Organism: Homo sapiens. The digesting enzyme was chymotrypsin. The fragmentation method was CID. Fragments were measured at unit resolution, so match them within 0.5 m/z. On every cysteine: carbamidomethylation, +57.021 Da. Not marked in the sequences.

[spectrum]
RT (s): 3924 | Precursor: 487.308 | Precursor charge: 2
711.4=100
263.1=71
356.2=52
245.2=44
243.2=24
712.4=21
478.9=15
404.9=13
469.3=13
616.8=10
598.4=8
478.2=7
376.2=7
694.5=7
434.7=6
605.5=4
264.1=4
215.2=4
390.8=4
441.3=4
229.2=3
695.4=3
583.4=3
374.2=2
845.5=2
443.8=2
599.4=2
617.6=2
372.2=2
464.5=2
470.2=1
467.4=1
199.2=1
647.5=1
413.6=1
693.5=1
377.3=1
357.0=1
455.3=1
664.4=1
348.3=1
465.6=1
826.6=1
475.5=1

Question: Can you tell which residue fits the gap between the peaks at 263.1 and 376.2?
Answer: With a residue mass of 113.1, leucine or isoleucine (L/I) matches the gap of 113.1.

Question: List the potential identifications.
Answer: KKDILLPF - 99%

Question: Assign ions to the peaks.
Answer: 229.2 = a2, 243.2 = b4++, 245.2 = y2-H2O, 263.1 = y2, 356.2 = b6++, 376.2 = y3, 377.3 = y3 isotope, 404.9 = b7++, 598.4 = b5, 599.4 = b5 isotope, 694.5 = b6-NH3, 695.4 = b6-NH3 isotope, 711.4 = b6, 712.4 = b6 isotope, 845.5 = y7